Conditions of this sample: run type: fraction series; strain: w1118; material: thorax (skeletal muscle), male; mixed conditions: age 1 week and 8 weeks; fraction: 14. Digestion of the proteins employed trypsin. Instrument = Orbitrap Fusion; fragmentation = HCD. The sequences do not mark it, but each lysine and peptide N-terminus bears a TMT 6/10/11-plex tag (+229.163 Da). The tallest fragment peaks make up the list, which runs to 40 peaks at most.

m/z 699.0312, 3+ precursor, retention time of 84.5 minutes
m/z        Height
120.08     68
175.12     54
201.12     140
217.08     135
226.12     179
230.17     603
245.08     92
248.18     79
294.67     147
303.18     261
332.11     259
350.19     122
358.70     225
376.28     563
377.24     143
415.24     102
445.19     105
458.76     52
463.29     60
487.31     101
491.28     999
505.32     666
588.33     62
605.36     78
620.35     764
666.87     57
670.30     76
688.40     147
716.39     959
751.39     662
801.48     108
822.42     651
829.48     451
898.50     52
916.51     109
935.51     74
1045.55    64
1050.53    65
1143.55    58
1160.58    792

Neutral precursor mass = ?
From (m/z − 1.00728) × 3 we get 2094.072 Da.

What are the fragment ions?
- y1+, 376.28
- y2+, 505.32
- y3+, 620.35
- y4+, 751.39
- y5+, 822.42
- y6+, 935.51
- y7+, 1050.53
- b1+, 377.24
- b2+, 491.28
- b3+, 588.33
- b4+, 716.39
- b5+, 829.48
- b6+, 916.51
- b7+, 1045.55
- b8+, 1160.58
- y2-H2O+, 487.31
- b6-H2O+, 898.50
- b8-NH3+, 1143.55
- a2+, 463.29
- a4+, 688.40
- a5+, 801.48
- internal LS, 201.12
- internal SE, 217.08
- internal PQ, 226.12
- internal ED, 245.08
- internal SED, 332.11
- internal LSED, 445.19
- internal PQLSED, 670.30
- immonium F, 120.08
- whole tag, 230.17

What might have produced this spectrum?
FNPQLSEDIAMDEK [0.99]

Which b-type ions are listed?
b1, b2, b3, b4, b5, b6, b7 and b8.

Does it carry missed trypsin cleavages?
It has none.

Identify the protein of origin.
phospholipase A2 (CG6718, Q29R25), residues 843 to 856 (not unique: other genes encoding it, 1).

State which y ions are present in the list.
y1, y2, y3, y4, y5, y6 and y7.